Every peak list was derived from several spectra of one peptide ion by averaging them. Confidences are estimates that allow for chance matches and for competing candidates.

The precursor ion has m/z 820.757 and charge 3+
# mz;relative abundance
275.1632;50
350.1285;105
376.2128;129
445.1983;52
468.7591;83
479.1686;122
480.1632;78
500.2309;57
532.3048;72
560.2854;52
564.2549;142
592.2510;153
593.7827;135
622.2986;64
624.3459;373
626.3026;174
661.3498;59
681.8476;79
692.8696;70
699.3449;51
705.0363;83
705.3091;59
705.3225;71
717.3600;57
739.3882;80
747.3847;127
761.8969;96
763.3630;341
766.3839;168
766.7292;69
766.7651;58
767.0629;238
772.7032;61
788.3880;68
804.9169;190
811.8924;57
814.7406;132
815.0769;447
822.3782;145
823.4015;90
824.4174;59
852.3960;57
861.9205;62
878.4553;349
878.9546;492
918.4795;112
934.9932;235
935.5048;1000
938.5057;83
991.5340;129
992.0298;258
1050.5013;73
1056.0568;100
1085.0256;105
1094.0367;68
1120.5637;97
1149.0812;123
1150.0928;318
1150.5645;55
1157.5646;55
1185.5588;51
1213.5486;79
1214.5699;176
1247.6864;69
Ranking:
- YGEELLFSHHPSKPVISYTQK (99%)
Calculated monoisotopic mass: 2459.2485 Da
Interpreted peaks: [(275.1632, "y2+"), (350.1285, "b3+"), (376.2128, "y3+"), (479.1686, "b4+"), (532.3048, "y9++"), (564.2549, "a5+"), (592.2510, "b5+"), (624.3459, "y11++"), (626.3026, "y5+"), (661.3498, "int(PVISYT)"), (692.8696, "y12++"), (705.3225, "b6+"), (739.3882, "y6+"), (747.3847, "y19+++"), (763.3630, "b13++"), (766.3839, "y20+++"), (766.7292, "y20+++ isotope"), (804.9169, "y14++"), (811.8924, "b14++"), (814.7406, "p-H2O+++"), (815.0769, "p-NH3+++"), (824.4174, "a7+"), (852.3960, "b7+"), (878.4553, "y15++"), (878.9546, "y15++ isotope"), (918.4795, "y8-NH3+"), (934.9932, "y16++"), (935.5048, "y8+"), (991.5340, "y17++"), (992.0298, "y17++ isotope"), (1056.0568, "y18++"), (1085.0256, "b19-NH3++"), (1120.5637, "y19++"), (1149.0812, "y20++"), (1157.5646, "b20++"), (1185.5588, "a10+"), (1213.5486, "b10+"), (1247.6864, "y11+")]

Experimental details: Origin (species): Zea mays. Fragmented using CID.